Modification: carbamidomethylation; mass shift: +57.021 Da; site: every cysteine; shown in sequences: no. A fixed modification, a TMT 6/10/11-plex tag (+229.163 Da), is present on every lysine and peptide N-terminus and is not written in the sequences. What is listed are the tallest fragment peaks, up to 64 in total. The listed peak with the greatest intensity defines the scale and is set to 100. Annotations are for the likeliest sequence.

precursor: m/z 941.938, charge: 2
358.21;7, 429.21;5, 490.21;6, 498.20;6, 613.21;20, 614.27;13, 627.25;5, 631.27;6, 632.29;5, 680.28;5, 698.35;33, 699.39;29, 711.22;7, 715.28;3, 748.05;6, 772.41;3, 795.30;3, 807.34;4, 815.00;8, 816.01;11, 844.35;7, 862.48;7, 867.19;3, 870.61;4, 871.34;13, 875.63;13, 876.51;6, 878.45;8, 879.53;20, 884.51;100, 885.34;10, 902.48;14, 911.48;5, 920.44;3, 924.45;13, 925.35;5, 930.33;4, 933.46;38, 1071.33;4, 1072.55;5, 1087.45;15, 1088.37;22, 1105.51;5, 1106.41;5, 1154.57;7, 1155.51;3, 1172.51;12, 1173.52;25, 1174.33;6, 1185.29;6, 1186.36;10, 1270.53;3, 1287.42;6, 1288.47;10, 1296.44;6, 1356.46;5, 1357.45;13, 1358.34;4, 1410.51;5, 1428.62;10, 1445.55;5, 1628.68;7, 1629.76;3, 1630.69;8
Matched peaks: y2 490.21, y3 627.25, y4 698.35, y9 1172.51, b2 429.21, b4 711.22, b9 1185.29, y4-H2O 680.28, y9-H2O 1154.57, y10-NH3 1270.53, y11-H3PO4 1356.46, b3-H3PO4 498.20, b4-H3PO4 613.21, b5-NH3 795.30, b9-H3PO4 1087.45
Proposed sequence: QAS[+79.9663]DTGSNDAHNK, uncertain; or QASDTGS[+79.9663]NDAHNK, outside chance; or QASDT[+79.9663]GSNDAHNK, outside chance
Organism: Homo sapiens; Neutral mass: 1881.861 Da

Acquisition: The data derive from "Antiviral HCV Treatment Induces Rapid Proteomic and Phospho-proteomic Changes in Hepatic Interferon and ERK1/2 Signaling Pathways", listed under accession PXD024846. This one is from Homo sapiens. Lysates reduced, alkylated, methanol/chloroform precipitated, LysC/trypsin digested, TMT10plex labelled, pooled; Fe-NTA phosphopeptide enrichment; nanoLC C18 Orbitrap, SPS-MS3 (HCD) and a second HCD-MS2 ion-trap analysis. Recorded for this sample: material: liver biopsy; clinical group: chronic hepatitis C virus infection; treatment: before and after direct-acting antiviral therapy mixed in TMT plex. Acquisition instrument: Orbitrap Fusion. Fragment m/z values are accurate only to about 0.5.